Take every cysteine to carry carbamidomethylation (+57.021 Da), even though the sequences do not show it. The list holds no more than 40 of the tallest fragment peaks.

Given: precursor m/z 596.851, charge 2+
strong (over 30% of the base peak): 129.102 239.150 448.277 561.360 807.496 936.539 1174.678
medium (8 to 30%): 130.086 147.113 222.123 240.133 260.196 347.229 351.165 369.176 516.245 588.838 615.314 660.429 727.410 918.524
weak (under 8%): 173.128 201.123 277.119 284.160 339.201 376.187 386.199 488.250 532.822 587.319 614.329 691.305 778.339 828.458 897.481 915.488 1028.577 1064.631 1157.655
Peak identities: y1-18 = 129.102; y1-17 = 130.086; y1 = 147.113; internal-SL-28 = 173.128; internal-SL = 201.123; b2-18 = 239.150; b2-17 = 240.133; y2 = 260.196; internal-EF = 277.119; y3 = 347.229; b3-17 = 369.176; internal-EFV = 376.187; b3 = 386.199; y4 = 448.277; b4-17 = 516.245; y9^2+ = 532.822; y5 = 561.360; b5-18 = 614.329; b5-17 = 615.314; y6 = 660.429; b6-18 = 727.410; y7 = 807.496; b7-18 = 828.458; b8-18 = 915.488; y8-18 = 918.524; y8 = 936.539; b9-18 = 1028.577; y9 = 1064.631
Best match: QKEFVITSLK
ID confidence: confident
Close rivals: nothing close
Monoisotopic mass: 1191.6863 Da | Share of listed intensity explained: 72% | Precursor neutral mass: 1191.687 Da

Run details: Digestion enzyme: trypsin. Instrument | Orbitrap Fusion Lumos.